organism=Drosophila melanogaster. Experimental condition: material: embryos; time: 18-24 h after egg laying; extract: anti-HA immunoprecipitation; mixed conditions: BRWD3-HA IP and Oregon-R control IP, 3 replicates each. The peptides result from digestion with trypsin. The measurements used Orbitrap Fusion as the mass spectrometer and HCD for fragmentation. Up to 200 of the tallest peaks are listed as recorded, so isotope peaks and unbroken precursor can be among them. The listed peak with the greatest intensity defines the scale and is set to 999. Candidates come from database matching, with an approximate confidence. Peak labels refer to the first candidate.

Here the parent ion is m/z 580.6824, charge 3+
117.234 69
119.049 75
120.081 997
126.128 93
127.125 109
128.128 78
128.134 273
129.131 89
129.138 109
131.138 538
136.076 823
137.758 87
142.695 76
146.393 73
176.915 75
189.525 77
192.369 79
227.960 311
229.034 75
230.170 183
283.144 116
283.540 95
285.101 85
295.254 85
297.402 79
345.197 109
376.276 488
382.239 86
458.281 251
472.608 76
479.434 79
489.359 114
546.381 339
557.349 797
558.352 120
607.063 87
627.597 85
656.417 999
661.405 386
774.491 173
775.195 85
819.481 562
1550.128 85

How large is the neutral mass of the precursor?
It is 1739.025 Da, since (m/z − 1.00728) × 3 gives that value.

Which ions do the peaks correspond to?
ion	m/z
y1+ +K[TMT6plex]	376.28
y2+ +L	489.36
y3+ +G	546.38
y4+ +D	661.41
y5+ +L	774.49
b1+ +[TMT6plex]-D	345.20
b2+ +L	458.28
b3+ +V	557.35
b4+ +V	656.42
b5+ +Y	819.48
immonium F	120.08
immonium Y	136.08
whole tag	230.17
reporter	126.13
reporter	127.13
reporter	128.13
reporter	128.13
reporter	129.13
reporter	129.14
reporter	131.14
b3+ isotope	558.35

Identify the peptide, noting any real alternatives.
* [TMT6plex]-DLVVYFLDGLK[TMT6plex]: firm, 99%